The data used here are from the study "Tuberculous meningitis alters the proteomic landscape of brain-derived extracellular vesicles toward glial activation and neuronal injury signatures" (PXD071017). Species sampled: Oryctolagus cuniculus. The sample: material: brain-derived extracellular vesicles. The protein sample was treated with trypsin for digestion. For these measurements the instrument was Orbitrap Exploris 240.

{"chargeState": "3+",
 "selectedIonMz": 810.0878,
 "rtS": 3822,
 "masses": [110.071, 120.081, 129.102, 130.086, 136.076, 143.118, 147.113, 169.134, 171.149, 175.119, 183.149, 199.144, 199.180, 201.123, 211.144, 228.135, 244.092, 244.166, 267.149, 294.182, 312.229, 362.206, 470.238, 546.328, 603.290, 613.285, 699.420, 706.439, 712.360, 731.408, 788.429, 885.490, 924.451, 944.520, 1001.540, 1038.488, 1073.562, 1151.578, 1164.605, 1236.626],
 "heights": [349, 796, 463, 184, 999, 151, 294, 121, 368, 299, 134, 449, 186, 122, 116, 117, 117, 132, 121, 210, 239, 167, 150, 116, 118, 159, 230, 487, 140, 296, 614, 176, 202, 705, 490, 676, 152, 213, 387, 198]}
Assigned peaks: 136.076 is imm(Y); 944.520 is y10; 1038.488 is b10; 788.429 is y8; 1001.540 is y11; 1164.605 is y12; 110.071 is imm(H); 175.119 is y1; 731.408 is y7; 1151.578 is b11; 924.451 is b9; 201.123 is internal TV; 228.135 is internal LN
Proposed peptides:
  DGTHTIADLNILYGGVGPTTVSAR | 0.90
Mods: none
Elemental formula: C105H170N30O36
Calculated monoisotopic mass: 2427.2394 Da
Bond coverage: 9 of 23
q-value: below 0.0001
Precursor neutral mass: 2427.242 Da
Stretches of unproven order: D1-L9, G15-V16, P18-A23